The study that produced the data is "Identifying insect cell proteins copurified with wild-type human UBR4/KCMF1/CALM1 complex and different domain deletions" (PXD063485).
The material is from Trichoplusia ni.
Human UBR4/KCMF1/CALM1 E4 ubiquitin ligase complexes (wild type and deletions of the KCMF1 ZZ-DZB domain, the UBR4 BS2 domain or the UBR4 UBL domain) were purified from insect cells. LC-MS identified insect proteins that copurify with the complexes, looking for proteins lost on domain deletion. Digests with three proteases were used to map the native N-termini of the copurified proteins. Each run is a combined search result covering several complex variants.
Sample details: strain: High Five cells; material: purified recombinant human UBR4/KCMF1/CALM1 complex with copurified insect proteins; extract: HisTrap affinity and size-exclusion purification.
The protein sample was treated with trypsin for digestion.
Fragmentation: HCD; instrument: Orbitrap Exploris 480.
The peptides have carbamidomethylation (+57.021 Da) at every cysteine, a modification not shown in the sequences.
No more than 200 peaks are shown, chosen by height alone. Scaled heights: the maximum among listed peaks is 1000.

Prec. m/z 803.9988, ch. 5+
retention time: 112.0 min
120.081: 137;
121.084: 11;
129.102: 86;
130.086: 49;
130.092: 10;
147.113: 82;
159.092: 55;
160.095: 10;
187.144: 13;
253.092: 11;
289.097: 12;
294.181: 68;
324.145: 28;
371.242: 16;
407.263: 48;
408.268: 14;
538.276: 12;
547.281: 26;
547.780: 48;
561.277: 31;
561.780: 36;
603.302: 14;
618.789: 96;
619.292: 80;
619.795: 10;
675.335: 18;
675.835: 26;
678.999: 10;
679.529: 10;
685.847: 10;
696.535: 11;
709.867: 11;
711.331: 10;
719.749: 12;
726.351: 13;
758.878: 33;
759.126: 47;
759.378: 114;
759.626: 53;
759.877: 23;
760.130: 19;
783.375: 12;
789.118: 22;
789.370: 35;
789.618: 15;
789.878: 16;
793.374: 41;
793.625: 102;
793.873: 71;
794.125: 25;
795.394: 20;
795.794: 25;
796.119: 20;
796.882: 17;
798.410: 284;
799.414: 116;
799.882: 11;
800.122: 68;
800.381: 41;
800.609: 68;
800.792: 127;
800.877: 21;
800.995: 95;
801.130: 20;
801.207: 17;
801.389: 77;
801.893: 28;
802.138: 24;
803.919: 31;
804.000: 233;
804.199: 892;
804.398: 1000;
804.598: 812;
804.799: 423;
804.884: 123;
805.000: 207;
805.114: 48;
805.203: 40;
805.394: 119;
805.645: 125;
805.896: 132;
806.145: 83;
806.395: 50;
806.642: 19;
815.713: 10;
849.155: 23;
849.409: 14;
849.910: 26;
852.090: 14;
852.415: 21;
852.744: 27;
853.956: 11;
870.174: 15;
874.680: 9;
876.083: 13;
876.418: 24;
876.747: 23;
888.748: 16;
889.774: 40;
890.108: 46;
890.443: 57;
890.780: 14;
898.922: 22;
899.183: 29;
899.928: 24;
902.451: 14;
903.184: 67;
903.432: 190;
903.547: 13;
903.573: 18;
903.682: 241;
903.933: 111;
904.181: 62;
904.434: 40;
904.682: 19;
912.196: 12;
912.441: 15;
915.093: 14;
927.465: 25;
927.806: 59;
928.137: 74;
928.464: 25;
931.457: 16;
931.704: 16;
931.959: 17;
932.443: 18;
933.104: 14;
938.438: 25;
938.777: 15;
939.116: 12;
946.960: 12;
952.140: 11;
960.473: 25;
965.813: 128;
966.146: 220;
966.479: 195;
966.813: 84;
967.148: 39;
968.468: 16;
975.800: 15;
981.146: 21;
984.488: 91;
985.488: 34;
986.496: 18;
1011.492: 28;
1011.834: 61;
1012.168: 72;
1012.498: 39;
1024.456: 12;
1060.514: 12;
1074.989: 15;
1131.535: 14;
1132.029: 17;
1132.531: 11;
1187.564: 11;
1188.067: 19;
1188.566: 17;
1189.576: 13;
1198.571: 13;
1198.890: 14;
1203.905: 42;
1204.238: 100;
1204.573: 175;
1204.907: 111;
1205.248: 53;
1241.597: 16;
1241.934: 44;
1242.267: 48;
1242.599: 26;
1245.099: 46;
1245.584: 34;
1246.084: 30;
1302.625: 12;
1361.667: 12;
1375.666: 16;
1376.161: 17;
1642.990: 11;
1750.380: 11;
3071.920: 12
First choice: TLRGPASDWHDILCQHLRCSQMVRAWFATDLFK
Probability: 90%
Mods: only the fixed ones
Chemical formula: C178H271N53O48S3
Calculated mass: 4014.9556 Da
Explained intensity: 56%
Backbone bonds with an ion: 11 of 32
Protein match: ubiquitinyl hydrolase 1 (LOC113492721, A0A7E5VD15)
Species: Trichoplusia ni
Order not shown by the fragments: T1-R3, G4-D8, C14-S20, Q21-D30
Ions assigned: 120.081 = immonium F | 121.084 = immonium F isotope | 129.102 = y1-H2O | 130.086 = y1-NH3 | 147.113 = y1 | 159.092 = immonium W | 160.095 = immonium W isotope | 187.144 = a2 | 294.181 = y2 | 371.242 = b3 | 407.263 = y3 | 408.268 = y3 isotope | 538.276 = y13+++ | 561.277 = b10++ | 561.780 = b10++ isotope | 618.789 = b11++ | 619.292 = b11++ isotope | 619.795 = b11++ 2nd isotope | 675.335 = b12++ | 675.835 = b12++ isotope | 798.410 = b8 | 799.414 = b8 isotope | 804.000 = precursor^5 | 804.199 = precursor^5 isotope | 804.398 = precursor^5 2nd isotope | 804.598 = precursor^5 3rd isotope | 852.090 = y20+++ | 889.774 = y21+++ | 890.108 = y21+++ isotope | 890.443 = y21+++ 2nd isotope | 890.780 = y21+++ 3rd isotope | 927.465 = y22+++ | 927.806 = y22+++ isotope | 928.137 = y22+++ 2nd isotope | 928.464 = y22+++ 3rd isotope | 965.813 = y23+++ | 966.146 = y23+++ isotope | 966.479 = y23+++ 2nd isotope | 966.813 = y23+++ 3rd isotope | 984.488 = b9 | 985.488 = b9 isotope | 986.496 = b9 2nd isotope | 1011.492 = y24+++ | 1011.834 = y24+++ isotope | 1012.168 = y24+++ 2nd isotope | 1012.498 = y24+++ 3rd isotope | 1203.905 = b30+++ | 1204.238 = b30+++ isotope | 1204.573 = b30+++ 2nd isotope | 1204.907 = b30+++ 3rd isotope | 1241.597 = b31+++ | 1241.934 = b31+++ isotope | 1242.267 = b31+++ 2nd isotope | 1242.599 = b31+++ 3rd isotope